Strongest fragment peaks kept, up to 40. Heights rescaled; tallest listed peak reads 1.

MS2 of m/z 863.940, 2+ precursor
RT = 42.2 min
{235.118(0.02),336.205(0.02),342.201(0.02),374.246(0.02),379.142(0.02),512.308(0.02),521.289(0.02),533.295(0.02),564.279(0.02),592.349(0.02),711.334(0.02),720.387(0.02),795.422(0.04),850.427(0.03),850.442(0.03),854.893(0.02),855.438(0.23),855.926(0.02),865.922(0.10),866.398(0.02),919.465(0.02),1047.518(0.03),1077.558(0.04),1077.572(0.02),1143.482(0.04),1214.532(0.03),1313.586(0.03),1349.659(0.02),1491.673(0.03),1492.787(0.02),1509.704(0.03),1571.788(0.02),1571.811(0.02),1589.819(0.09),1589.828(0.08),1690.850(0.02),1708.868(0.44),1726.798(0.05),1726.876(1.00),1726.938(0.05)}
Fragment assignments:
b2: 235.12
y5: 533.30
b5: 564.28
y15²⁺: 795.42
precursor-NH3²⁺: 855.44
b9: 919.47
b10: 1047.52
y14: 1492.79
y15-H2O: 1571.81
y15: 1589.82
precursor: 1726.88
ID: HPLTDNGLAQFIADSK - 90%
Modified residues: none | Molecular formula: C76H119N21O25 | Calculated mass: 1725.8686 Da | Explained intensity: 54% | Cleavages seen: 6 of 15 | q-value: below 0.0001 | Protein: Probable transaldolase (fsa, A0A3M7L8T4) | Protein positions: 199-214 | Species: Chryseobacterium nematophagum | Measured neutral mass: 1725.865 Da
Probable co-eluting peptide: AFC(+57.02)SGQNLEEAFAVGK, charge 2, m/z 864.40; its peaks: b3 379.14, y6 592.35, y8 850.43, y10 1077.56, y14 1509.70

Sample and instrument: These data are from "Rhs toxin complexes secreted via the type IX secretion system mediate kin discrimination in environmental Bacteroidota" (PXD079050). Species: Chryseobacterium nematophagum. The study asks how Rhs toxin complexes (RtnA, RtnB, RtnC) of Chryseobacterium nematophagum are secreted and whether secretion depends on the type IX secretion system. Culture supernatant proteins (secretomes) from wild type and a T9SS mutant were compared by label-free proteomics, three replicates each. Sample details: material: culture supernatant (secreted proteins); time: overnight culture; extract: TCA precipitation. Digest: trypsin. For these measurements the instrument was timsTOF HT.